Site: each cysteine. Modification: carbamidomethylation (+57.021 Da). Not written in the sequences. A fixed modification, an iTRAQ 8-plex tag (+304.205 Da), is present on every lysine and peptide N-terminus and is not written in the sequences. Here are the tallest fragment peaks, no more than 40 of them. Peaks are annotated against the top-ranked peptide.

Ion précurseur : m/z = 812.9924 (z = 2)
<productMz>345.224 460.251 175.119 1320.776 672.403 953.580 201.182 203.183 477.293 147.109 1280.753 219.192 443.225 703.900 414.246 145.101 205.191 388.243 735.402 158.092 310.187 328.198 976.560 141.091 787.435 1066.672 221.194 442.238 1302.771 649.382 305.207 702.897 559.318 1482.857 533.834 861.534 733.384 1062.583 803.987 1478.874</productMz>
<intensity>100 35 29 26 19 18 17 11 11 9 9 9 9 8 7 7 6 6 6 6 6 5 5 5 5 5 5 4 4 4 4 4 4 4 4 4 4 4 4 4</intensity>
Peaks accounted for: y_3 345.224 | y_4 460.251 | y_1 175.119 | y_6 672.403 | b_3 953.580 | b_6 1280.753 | y_4-NH3 443.225 | y_1-NH3 158.092 | y_3-NH3 328.198 | y_7 787.435 | b_4 1066.672 | y_4-H2O 442.238 | y_5 559.318 | b_4(2+) 533.834 | p-H2O(2+) 803.987
Sequence: TKDIVN(deam)GLR
How sure: very high, 99%
Other contenders: none close
Formula: C57[13C]14H125N19[15N]2O21; Calculated monoisotopic mass: 1623.9769 Da; Share of listed intensity explained: 59%; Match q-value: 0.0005

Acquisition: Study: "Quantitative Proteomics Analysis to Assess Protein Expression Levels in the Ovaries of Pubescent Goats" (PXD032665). Taxon: Capra hircus. Sample conditions: strain: Anhui white goat; material: ovary; itraq mix: prepubertal and pubertal ovaries. Enzymatic digestion was performed using trypsin. Run on Q Exactive HF.